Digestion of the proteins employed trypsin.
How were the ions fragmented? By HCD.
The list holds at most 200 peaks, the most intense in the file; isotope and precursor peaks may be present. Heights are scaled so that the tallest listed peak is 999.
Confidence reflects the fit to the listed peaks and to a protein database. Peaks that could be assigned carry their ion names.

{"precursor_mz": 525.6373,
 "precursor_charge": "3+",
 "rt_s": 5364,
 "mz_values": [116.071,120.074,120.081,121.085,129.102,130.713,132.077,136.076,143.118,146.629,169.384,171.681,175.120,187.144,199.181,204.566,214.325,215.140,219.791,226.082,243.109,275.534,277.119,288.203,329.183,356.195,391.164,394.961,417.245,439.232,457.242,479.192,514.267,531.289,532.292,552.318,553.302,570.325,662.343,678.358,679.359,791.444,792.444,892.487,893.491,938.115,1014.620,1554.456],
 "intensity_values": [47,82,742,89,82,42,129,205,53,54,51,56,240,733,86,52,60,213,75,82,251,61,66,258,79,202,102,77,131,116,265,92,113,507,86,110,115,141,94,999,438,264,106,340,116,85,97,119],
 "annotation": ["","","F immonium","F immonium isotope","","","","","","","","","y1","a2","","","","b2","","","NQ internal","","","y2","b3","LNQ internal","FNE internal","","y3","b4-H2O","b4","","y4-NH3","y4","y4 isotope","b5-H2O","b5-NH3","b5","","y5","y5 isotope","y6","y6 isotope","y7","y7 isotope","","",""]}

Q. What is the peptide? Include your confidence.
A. TLNQLLTIFNELR
Assignment confidence: confident, 99%

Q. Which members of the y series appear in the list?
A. y1, y2, y3, y4, y5, y6 and y7.

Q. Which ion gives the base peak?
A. m/z 678.358 is identified as y5, representing the last 5 residues (FNELR), charge 1+.